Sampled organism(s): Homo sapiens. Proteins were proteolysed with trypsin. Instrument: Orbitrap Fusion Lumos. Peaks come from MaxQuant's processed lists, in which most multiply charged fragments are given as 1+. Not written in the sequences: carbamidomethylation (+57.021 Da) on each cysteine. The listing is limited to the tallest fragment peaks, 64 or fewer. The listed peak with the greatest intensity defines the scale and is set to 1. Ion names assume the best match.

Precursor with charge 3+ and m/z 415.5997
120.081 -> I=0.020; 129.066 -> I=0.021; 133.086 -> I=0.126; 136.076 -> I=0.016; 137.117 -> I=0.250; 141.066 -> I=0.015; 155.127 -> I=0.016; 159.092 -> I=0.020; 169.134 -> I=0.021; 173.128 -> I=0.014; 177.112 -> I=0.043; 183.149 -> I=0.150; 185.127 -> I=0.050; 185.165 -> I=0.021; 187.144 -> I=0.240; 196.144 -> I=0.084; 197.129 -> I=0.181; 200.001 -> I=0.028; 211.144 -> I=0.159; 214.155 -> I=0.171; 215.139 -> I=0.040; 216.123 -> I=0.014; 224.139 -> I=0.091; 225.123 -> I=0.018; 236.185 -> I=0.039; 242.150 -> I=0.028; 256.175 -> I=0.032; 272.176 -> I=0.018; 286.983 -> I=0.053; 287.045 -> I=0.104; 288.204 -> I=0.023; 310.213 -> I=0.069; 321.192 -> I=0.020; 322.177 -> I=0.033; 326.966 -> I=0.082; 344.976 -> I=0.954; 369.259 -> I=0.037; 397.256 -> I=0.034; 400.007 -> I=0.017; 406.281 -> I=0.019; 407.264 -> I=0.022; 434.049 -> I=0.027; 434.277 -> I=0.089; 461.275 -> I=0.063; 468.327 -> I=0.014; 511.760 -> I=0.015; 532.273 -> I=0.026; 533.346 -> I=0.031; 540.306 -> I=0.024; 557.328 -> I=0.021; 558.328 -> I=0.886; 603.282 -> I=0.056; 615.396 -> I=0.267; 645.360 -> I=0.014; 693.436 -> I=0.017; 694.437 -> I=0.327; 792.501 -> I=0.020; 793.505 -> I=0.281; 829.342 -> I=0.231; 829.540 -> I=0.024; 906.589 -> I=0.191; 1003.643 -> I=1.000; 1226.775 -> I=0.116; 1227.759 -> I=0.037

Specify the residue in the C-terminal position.
The residue is arginine (R).

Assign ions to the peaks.
136.076 = imm(Y) | 183.149 = LP-CO internal | 185.127 = y1 | 211.144 = LP internal | 214.155 = a2 | 224.139 = b2-H2O | 225.123 = b2-NH3 | 236.185 = VK(+8.01) internal | 242.150 = b2 | 310.213 = PLV internal | 321.192 = b3-H2O | 322.177 = b3-NH3 | 397.256 = y6++ | 434.277 = b4-H2O | 461.275 = y3 | 533.346 = b5-H2O | 558.328 = y4 | 694.437 = y5 | 793.505 = y6 | 906.589 = y7 | 1003.643 = y8

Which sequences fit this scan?
QLPLVK(+8.01)PYLR(+10.01) (secure)